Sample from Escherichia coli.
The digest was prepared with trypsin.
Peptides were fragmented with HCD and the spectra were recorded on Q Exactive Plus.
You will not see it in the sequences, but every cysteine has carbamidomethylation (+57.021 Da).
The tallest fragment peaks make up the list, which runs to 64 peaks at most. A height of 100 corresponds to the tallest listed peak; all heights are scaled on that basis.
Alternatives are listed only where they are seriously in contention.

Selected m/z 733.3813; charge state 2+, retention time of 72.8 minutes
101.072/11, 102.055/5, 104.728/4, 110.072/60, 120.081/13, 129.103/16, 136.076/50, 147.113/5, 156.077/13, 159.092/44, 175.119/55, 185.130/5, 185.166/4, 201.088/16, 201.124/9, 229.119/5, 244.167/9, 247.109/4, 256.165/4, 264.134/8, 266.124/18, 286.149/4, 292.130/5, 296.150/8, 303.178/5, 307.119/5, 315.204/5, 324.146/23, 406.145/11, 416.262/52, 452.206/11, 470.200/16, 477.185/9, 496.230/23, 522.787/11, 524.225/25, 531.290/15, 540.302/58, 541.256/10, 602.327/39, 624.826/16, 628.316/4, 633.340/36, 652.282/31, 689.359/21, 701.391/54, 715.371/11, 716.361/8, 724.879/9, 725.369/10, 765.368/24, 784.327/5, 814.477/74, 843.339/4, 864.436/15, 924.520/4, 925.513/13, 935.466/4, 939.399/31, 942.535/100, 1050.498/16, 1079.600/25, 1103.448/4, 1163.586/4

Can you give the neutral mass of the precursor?
That works out to 1464.748 Da: (m/z − 1.00728) × 2.

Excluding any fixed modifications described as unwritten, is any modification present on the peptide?
No.

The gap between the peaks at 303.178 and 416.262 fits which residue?
The gap amounts to 113.084; the matching residue is leucine or isoleucine (L/I) at residue mass 113.084.

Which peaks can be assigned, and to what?
* 101.072 = imm(Q)
* 102.055 = imm(E)
* 110.072 = imm(H)
* 159.092 = imm(W)
* 175.119 = y1+
* 201.088 = b2+
* 201.124 = internal DL-CO
* 229.119 = internal DL
* 266.124 = internal HQ
* 286.149 = y2-NH3+
* 296.150 = internal WH-CO
* 303.178 = y2+
* 324.146 = internal WH
* 416.262 = y3+
* 452.206 = internal WHQ
* 496.230 = a4+
* 524.225 = b4+
* 531.290 = y4+
* 540.302 = y9++
* 602.327 = y5+
* 624.826 = y10-NH3++
* 633.340 = y10++
* 652.282 = b5+
* 701.391 = y6+
* 765.368 = b6+
* 814.477 = y7+
* 864.436 = b7+
* 924.520 = y8-H2O+
* 925.513 = y8-NH3+
* 935.466 = b8+
* 942.535 = y8+
* 1050.498 = b9+
* 1079.600 = y9+
* 1163.586 = b10+

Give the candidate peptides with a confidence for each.
AEWHQLVADLQR [0.99]

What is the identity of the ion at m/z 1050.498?
The peak at m/z 1050.498 is b9+: the first 9 residues (AEWHQLVAD), charge 1+.